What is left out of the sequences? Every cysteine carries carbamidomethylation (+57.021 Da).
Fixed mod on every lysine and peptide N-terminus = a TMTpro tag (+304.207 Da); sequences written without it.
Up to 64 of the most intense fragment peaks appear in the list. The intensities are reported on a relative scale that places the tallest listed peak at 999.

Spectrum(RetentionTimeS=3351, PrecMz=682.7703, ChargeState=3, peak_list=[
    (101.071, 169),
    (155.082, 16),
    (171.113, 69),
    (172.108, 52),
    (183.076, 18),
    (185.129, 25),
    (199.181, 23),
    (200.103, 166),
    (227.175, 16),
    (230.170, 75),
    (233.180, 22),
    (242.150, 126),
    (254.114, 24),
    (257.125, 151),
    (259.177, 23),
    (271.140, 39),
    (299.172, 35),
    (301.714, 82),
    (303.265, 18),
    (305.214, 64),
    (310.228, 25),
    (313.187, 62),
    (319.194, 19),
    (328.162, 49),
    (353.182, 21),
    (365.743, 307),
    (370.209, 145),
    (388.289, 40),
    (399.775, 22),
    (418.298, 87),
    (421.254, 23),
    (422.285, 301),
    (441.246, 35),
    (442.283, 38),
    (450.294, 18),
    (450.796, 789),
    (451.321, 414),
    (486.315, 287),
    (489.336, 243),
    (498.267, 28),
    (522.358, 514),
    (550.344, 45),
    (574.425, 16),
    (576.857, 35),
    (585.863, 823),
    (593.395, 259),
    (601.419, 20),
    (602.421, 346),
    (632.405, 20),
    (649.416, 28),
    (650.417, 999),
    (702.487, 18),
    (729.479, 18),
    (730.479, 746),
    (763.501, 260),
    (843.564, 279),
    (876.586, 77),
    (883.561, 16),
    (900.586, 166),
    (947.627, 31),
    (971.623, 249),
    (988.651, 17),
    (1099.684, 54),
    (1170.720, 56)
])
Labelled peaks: y1 +K (451.321); y2 +A (522.358); y3 +A (593.395); y4 +G (650.417); y5 +L (763.501); y6 +L (876.586); y7 +A (947.627); b1 +L (418.298); b2 +A (489.336); b3 +I (602.421); b4 +Q (730.479); b5 +L (843.564); b6 +G (900.586); b7 +A (971.623); b8 +Q (1099.684); b9 +A (1170.720); y4-18 (632.405); b6-17 (883.561); a3 (574.425); a4 (702.487); int. LG (171.113); int. AQ-28 (172.108); int. AI (185.129); int. LL-28 (199.181); int. AQ (200.103); int. LL (227.175); int. IQ (242.150); int. GAQ (257.125); int. AQA (271.140); int. QLG (299.172); int. AIQ (313.187); int. GAQA (328.162); int. QLGA (370.209); imm. Q (101.071); whole tag (305.214)
First choice: LAIQLGAQALLGAAK
Reliability: confident, 99%
Share of listed intensity explained: 65%; Bond coverage: 14 of 14; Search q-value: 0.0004; Protein: Pyrroline-5-carboxylate reductase 2 (PYCR2, Q96C36); Protein's organism: Homo sapiens; Stretches of unproven order: none

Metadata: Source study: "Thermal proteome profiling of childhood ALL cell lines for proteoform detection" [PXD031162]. The sample comes from Homo sapiens. Conditions of this sample: material: cells; health: childhood B cell precursor acute lymphoblastic leukemia; extract: soluble protein after heat treatment; fraction: 56. The protease used was trypsin. The fragmentation method was HCD, and the measurements were made on Q Exactive HF.